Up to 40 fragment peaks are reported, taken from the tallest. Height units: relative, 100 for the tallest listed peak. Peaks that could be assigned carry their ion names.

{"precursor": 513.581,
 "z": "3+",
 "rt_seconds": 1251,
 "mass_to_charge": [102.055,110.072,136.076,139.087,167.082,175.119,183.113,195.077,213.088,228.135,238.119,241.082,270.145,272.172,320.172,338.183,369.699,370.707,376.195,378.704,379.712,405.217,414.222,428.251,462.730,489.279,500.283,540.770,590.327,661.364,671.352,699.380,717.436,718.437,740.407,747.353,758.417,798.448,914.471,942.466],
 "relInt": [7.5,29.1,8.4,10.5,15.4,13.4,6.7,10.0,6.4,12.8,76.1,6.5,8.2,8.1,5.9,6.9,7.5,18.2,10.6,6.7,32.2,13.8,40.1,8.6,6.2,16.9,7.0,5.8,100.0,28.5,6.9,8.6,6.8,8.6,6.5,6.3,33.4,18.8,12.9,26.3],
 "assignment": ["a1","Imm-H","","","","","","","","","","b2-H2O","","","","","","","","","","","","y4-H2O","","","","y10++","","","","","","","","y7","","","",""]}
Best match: EESLHPVGEDAVEK, 60%

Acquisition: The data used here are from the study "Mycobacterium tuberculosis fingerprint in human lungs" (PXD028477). The study's record names Homo sapiens and Mycobacterium tuberculosis H37Rv. The sample: material: exhaled breath condensate; extract: total protein, trypsin digest. Enzymatic digestion was performed using trypsin. Tandem mass spectra were obtained on Q Exactive HF-X.